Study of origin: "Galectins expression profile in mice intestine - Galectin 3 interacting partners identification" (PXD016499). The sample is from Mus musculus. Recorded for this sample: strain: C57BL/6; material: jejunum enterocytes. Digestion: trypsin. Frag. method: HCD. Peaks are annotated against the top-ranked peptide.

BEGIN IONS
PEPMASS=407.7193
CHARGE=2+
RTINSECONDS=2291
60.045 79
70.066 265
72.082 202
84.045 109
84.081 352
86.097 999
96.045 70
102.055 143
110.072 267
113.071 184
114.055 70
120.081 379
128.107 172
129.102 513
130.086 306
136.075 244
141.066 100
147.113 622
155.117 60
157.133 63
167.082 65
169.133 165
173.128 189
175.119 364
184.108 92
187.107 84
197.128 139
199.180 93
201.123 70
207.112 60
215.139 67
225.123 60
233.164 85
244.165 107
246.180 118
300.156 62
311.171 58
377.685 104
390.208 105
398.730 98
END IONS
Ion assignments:
  86.097 L/I immonium
  147.113 y1+
  129.102 y1-H2O+
  84.081 K-NH3 immonium
  130.086 y1-NH3+
  72.082 V immonium
  113.071 a1+
  102.055 E immonium
  246.180 y2+
  84.045 E-H2O immonium
  141.066 b1+
  184.108 a2+
Putative peptide: [Delta:H(2)C(2)]-NADELVK
Confidence in the match: 85%
Mods: an acetaldehyde adduct on the N-terminus
Theoretical neutral mass: 813.4232 Da
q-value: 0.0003
Taxon: Mus musculus
Order not fixed by the main ion series: A2-L5